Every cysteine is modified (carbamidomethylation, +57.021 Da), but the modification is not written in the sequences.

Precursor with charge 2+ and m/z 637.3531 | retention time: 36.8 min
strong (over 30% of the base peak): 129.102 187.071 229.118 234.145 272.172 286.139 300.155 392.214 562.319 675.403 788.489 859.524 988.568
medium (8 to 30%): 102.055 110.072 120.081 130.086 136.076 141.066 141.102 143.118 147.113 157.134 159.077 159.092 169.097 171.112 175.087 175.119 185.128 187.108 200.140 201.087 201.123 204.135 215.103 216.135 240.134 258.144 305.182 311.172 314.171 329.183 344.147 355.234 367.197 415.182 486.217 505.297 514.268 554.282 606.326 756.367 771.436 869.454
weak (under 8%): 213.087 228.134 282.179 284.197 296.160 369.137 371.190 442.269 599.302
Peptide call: ADVEALLGLSASK
Estimated probability: 99%
Other possibilities: none
Calculated monoisotopic mass: 1272.6925 Da
Explained intensity: 73%
Bond coverage: 11 of 12
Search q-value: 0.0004
Protein: Phenylalanine--tRNA ligase beta subunit (pheT, A0A177N5A2)
What each peak is: 102.055 -> E immonium; 129.102 -> y1-H2O; 130.086 -> y1-NH3; 143.118 -> int(LG-CO); 147.113 -> y1; 157.134 -> int(AL-CO); 159.077 -> a2; 171.112 -> int(LG); 185.128 -> int(AL); 187.071 -> b2; 187.108 -> int(DV-CO); 201.087 -> int(EA); 201.123 -> int(LS); 215.103 -> int(DV); 216.135 -> y2-H2O; 229.118 -> int(VE); 234.145 -> y2; 258.144 -> a3; 284.197 -> int(LLG); 286.139 -> b3; 296.160 -> int(EAL-H2O); 300.155 -> int(VEA); 305.182 -> y3; 314.171 -> int(EAL); 329.183 -> int(GLSA); 344.147 -> int(DVE); 355.234 -> int(ALLG); 392.214 -> y4; 415.182 -> b4; 486.217 -> b5; 505.297 -> y5; 562.319 -> y6; 599.302 -> b6; 675.403 -> y7; 788.489 -> y8; 859.524 -> y9; 988.568 -> y10
Probably co-isolated: YKEEIVPALINQFGYK, charge 3, m/z 638.01; its peaks: 367.197 -> y3; 514.268 -> y4; 756.367 -> y6; 869.454 -> y7

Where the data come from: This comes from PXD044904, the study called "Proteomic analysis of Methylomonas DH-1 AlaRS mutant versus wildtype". Sample source (organism): Methylomonas sp. Sample details: strain: DH-1; material: cells; medium: nitrate mineral salts medium with 20% methane. For digestion, trypsin was used. Instrument and fragmentation method: Q Exactive Plus, HCD.